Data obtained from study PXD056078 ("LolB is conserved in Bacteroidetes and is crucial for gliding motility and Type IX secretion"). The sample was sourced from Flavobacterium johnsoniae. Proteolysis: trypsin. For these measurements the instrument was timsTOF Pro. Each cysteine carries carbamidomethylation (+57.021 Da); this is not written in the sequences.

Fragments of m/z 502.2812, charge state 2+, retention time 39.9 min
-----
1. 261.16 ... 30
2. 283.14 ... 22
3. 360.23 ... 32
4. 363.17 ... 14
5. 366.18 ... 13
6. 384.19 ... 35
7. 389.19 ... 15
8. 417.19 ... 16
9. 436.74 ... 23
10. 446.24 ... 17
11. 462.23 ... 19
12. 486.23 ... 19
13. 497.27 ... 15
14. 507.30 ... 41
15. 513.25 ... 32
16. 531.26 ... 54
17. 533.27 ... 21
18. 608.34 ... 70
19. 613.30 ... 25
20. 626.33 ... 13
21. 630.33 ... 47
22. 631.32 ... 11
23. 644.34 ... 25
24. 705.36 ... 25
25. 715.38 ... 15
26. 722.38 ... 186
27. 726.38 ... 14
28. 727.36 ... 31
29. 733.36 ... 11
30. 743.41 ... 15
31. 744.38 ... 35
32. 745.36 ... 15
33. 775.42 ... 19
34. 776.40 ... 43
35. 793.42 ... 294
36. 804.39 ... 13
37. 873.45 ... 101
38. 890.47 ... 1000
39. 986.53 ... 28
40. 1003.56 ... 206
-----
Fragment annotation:
261.16  y2+
283.14  internal PAN
360.23  y3+
384.19  internal PANT
436.74  y8-H2O++
497.27  b5+
507.30  y4+
531.26  internal PANTF
608.34  y5+
626.33  b6-H2O+
630.33  internal PANTFV
644.34  b6+
705.36  y6-NH3+
722.38  y6+
726.38  b7-NH3+
743.41  b7+
775.42  y7-H2O+
776.40  y7-NH3+
793.42  y7+
873.45  y8-NH3+
890.47  y8+
1003.56  precursor+
Proposed sequence: LPANTFVNK - secure
Elemental formula: C46H74N12O13
Monoisotopic mass: 1002.5498 Da
Precursor mass error: -2.0 ppm
Share of listed intensity explained: 87%
Bond coverage: 7 of 8
Species: Flavobacterium johnsoniae
Order taken from the database: N8-K9